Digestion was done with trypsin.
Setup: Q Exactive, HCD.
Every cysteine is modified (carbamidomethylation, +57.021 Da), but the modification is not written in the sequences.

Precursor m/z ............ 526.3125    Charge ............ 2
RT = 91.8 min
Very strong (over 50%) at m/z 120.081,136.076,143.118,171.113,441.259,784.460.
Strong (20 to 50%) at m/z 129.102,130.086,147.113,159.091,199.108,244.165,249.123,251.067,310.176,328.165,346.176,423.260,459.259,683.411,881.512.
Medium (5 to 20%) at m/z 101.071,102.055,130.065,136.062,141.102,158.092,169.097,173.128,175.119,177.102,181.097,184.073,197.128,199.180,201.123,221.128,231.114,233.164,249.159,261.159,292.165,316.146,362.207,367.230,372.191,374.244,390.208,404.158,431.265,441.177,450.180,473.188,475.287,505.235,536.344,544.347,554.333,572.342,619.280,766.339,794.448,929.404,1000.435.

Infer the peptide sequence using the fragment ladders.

Precursor (2+) at m/z 526.3125: neutral mass 1050.610 Da.

Reading from the C-terminal end, the y series starts at water plus a proton (19.018):
y1 147.113: +128.095 = K
y2 310.176: +163.063 = Y
y3 423.260: +113.084 = L/I
y4 536.344: +113.084 = L/I
y5 683.411: +147.067 = F
y6 784.460: +101.049 = T
y7 881.512: +97.052 = P
Mass difference, last y ion to MH+: 170.11 = a gap that may be A + V, or G + L/I (this step gives no order)

From these steps alone: <gap 170.11>PTFLLYK. L is written for L/I.

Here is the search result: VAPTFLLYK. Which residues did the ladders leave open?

VA weighs 170.106, for the gap of 170.11.
The peptide's calculated mass is 1050.611 Da.

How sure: 99%
Peaks accounted for: 147.113: y1; 310.176: y2; 423.260: y3; 536.344: y4; 683.411: y5; 784.460: y6; 881.512: y7; 441.259: y7^2+; 171.113: b2; 129.102: y1-H2O; 130.086: y1-NH3; 292.165: y2-H2O; 143.118: a2; 141.102: int AP-CO; 169.097: int AP; 181.097: int PT-H2O; 199.108: int PT; 221.128: int TF-CO; 231.114: int TF-H2O; 233.164: int FL-CO; 249.123: int TF; 261.159: int FL; 328.165: int PTF-H2O; 346.176: int PTF; 362.207: int TFL; 374.244: int FLL; 459.259: int PTFL; 475.287: int TFLL; 572.342: int PTFLL; 120.081: Imm-F; 136.076: Imm-Y